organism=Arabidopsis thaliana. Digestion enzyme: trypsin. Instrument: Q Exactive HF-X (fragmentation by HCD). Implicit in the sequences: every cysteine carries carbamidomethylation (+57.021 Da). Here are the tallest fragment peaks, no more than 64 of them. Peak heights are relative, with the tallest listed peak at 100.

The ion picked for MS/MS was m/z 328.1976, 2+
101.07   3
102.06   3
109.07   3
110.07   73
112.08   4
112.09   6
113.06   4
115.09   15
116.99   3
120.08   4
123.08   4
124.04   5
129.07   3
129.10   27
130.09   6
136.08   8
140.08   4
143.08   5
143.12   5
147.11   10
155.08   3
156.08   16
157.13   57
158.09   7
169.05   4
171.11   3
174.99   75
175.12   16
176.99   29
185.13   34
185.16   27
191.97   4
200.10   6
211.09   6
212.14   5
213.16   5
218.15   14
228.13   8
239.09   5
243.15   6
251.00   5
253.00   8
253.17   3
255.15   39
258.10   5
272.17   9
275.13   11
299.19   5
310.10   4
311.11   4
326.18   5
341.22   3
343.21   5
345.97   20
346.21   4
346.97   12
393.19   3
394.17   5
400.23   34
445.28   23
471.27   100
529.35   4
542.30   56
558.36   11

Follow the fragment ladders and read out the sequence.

Neutral precursor mass: 654.381 Da, from m/z 328.1976 at charge 2+.

We read the y series from the C-terminus, starting from water plus a proton (19.018):
y1 175.12: +156.10 = R
y2 272.17: +97.05 = P
y3 343.21: +71.04 = A
y4 400.23: +57.02 = G
y5 471.27: +71.04 = A
y6 542.30: +71.03 = A
Remaining mass between the last y ion and MH+: 113.09 = L/I

Result: LAAGAPR, 654.381 Da (calculated). The steps do not tell L from I, so the letters chosen there are not shown by the ladders.

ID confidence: very high, 99%
Explained peaks: 101.07 = internal AG-CO | 112.09 = immonium R-NH3 | 115.09 = internal AA-CO | 129.07 = internal AG | 143.08 = internal AA | 157.13 = a2 | 158.09 = y1-NH3 | 175.12 = y1 | 185.13 = b2 | 200.10 = internal AAG | 255.15 = y2-NH3 | 272.17 = y2 | 326.18 = y3-NH3 | 343.21 = y3 | 400.23 = y4 | 471.27 = y5 | 542.30 = y6